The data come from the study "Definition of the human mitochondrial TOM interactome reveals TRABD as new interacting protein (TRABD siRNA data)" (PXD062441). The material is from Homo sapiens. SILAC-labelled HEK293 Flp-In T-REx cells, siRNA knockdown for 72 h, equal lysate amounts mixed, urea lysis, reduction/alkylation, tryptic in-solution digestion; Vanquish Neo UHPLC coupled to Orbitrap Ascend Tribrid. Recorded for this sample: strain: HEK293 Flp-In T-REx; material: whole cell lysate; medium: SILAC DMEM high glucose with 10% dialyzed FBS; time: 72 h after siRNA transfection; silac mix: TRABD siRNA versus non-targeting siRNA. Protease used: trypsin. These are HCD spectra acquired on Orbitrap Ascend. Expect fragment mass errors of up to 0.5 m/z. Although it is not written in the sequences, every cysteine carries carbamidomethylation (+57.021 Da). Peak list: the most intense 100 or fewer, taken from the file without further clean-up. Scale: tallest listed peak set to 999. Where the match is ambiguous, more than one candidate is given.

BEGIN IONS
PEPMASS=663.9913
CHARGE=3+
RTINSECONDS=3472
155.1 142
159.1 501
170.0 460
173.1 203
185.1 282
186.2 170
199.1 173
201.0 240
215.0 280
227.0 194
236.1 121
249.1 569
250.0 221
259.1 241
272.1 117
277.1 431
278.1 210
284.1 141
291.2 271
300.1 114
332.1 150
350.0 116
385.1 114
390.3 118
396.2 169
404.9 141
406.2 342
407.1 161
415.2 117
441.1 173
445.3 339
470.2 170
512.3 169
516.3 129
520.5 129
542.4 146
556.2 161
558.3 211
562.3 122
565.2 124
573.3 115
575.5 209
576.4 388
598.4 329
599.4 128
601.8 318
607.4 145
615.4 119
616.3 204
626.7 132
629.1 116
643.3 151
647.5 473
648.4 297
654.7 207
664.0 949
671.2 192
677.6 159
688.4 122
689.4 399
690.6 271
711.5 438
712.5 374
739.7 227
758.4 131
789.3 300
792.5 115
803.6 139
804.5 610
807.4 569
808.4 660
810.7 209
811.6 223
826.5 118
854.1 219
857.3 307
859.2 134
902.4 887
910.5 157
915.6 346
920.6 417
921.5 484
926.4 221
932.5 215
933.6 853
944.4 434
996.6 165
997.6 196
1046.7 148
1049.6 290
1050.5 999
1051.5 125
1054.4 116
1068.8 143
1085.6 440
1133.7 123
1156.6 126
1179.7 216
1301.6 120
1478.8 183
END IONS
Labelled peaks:
902.4	y16++
933.6	y8+
804.5	y7+
159.1	Imm-W
944.4	b8+
689.4	y6+
576.4	y5+
857.3	b7+
789.3	y14++
291.2	y2+
926.4	b8-H2O+
854.1	y15++
558.3	y10-H2O++ or y5-H2O+
1478.8	y13+
512.3	b4+
1046.7	y9+
155.1	y1+
284.1	b2+
1133.7	y10+
1301.6	b11+
390.3	y3+
385.1	a3+
Match: WPEVDDDSIEDLGEVK[+8.0142]K[+8.0142]
How sure: almost certain
Modifications: a heavy SILAC label on K16 and a heavy SILAC label on K17
Formula: C74[13C]12H132N16[15N]4O33
Calculated monoisotopic mass: 1988.9550 Da
Share of listed intensity explained: 26%
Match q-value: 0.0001
Source protein: Density-regulated protein (DENR, O43583)
Measured neutral mass: 1988.952 Da